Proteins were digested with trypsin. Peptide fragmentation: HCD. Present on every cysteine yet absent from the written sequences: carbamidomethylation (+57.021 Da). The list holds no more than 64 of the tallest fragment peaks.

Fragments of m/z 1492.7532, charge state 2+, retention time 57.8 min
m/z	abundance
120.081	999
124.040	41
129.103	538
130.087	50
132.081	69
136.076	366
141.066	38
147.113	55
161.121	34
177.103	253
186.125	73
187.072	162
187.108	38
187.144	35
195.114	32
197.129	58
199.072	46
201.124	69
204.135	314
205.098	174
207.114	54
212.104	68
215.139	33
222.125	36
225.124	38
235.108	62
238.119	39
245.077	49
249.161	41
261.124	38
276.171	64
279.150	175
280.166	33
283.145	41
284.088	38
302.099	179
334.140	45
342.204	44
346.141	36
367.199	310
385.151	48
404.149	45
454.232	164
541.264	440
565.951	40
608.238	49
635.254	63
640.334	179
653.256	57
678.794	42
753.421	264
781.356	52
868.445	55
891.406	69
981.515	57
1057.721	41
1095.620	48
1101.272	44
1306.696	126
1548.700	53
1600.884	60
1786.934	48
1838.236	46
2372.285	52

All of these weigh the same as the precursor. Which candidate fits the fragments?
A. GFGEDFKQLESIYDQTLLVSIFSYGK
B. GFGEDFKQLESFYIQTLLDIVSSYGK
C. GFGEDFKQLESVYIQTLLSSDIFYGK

It is B, GFGEDFKQLESFYIQTLLDIVSSYGK. How many b and y ions match? 7 for A, 12 for B and 6 for C.

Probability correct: 0.98
Peak annotations:
m/z 120.081: F immonium
m/z 129.103: y1-H2O
m/z 541.264: y5
m/z 136.076: Y immonium
m/z 204.135: y2
m/z 367.199: y3
m/z 753.421: y7
m/z 177.103: a2
m/z 640.334: y6
m/z 302.099: int GED
m/z 205.098: b2
m/z 454.232: y4
m/z 187.072: int GE
m/z 1306.696: y12-NH3
m/z 186.125: y2-H2O
m/z 891.406: b8-H2O
m/z 276.171: int FK
m/z 635.254: b6-H2O
m/z 235.108: int SF
m/z 197.129: int TL-H2O
m/z 653.256: b6
m/z 147.113: y1
m/z 868.445: y8
m/z 207.114: int SF-CO
m/z 1548.700: b13
m/z 781.356: b7
m/z 130.087: y1-NH3
m/z 245.077: int ED
m/z 334.140: int FGE
m/z 342.204: int LLD
m/z 187.108: y2-NH3
m/z 284.088: int GED-H2O
m/z 187.144: int TL-CO
m/z 215.139: int TL